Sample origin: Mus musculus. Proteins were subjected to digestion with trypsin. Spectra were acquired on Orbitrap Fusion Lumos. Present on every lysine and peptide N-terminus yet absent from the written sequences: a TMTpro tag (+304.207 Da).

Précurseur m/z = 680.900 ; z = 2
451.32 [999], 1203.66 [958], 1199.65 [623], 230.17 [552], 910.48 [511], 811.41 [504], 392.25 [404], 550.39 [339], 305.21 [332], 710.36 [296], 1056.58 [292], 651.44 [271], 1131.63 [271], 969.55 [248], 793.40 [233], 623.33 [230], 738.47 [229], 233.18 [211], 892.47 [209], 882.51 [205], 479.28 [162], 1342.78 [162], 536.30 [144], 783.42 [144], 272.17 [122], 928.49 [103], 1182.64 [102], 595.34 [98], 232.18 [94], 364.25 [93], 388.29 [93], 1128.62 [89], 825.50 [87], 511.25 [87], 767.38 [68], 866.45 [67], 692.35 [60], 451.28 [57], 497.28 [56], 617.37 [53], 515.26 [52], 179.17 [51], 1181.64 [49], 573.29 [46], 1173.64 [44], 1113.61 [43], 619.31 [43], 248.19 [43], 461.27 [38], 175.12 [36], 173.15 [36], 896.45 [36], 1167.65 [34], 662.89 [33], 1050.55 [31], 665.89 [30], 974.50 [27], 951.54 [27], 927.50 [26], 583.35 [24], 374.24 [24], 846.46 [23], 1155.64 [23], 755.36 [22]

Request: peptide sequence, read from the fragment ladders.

In neutral form, the 2+ precursor at m/z 680.900 has a mass of 1359.785 Da.

Series: y; read from: C-terminus; start: water plus a proton (19.018):
y1 451.32: +432.30 = K(+304.21)
y2 550.39: +99.07 = V
y3 651.44: +101.05 = T
y4 738.47: +87.03 = S
y5 825.50: +87.03 = S
y7 969.55: +144.05 = a gap that could be G + S
Delta (MH+ - last y): 391.24 = S with the terminal +304.21

With a proton (1.007) as the starting point, the b ladder from the N-terminus reads:
b1 392.25: +391.24 = S with the terminal +304.21
b2 479.28: +87.03 = S
b3 536.30: +57.02 = G
b4 623.33: +87.03 = S
b5 710.36: +87.03 = S
b6 811.41: +101.05 = T
b7 910.48: +99.07 = V
Step from the last b ion to MH+ less water: 432.30 = K(+304.21)

Calculated mass 1359.785 Da; matched peptide SSGSSTVK.

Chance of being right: 99%
Peak labels:
- tag ion, 305.21
- a1, 364.25
- b1, 392.25
- a2, 451.28
- y1, 451.32
- b2-H2O, 461.27
- b2, 479.28
- b3, 536.30
- y2, 550.39
- a4, 595.34
- b4, 623.33
- y3, 651.44
- b5-H2O, 692.35
- b5, 710.36
- y4, 738.47
- a6, 783.42
- b6-H2O, 793.40
- b6, 811.41
- y5, 825.50
- b7-H2O, 892.47
- b7, 910.48
- y7-H2O, 951.54
- y7, 969.55